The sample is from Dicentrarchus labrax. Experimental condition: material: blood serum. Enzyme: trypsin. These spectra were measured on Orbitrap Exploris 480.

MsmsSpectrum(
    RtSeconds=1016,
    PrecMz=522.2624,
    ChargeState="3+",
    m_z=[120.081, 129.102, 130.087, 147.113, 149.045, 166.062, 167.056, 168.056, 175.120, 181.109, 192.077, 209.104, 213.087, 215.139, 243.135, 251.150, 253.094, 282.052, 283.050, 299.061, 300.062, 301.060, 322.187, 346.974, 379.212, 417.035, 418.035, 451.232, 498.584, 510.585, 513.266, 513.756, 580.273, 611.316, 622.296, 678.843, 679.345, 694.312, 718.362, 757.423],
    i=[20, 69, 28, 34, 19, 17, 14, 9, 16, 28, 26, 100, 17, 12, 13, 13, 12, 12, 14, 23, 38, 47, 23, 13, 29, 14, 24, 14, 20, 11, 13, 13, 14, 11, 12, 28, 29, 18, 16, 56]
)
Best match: AHLEENNPERVEK (0.99)
Monoisotopic mass: 1563.7641 Da
Mass error: +0.8 ppm
Intensity explained: 59%
Backbone bonds with an ion: 8 of 12
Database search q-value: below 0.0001
From protein: Translationally-controlled tumor protein homolog (tpt1, A0A8C4D9X7)
Residues: 99-111
Order taken from the database: P8-E12
Peaks accounted for:
m/z 129.102: y1-H2O
m/z 130.087: y1-NH3
m/z 147.113: y1
m/z 181.109: a2
m/z 209.104: b2
m/z 215.139: int. LE-CO
m/z 243.135: int. LE
m/z 251.150: int. HL
m/z 322.187: b3
m/z 379.212: y6^2
m/z 451.232: b4
m/z 498.584: y12^3
m/z 580.273: b5
m/z 611.316: int. PERVE
m/z 622.296: y10^2
m/z 678.843: y11^2
m/z 679.345: y11^2 13C
m/z 694.312: b6
m/z 757.423: y6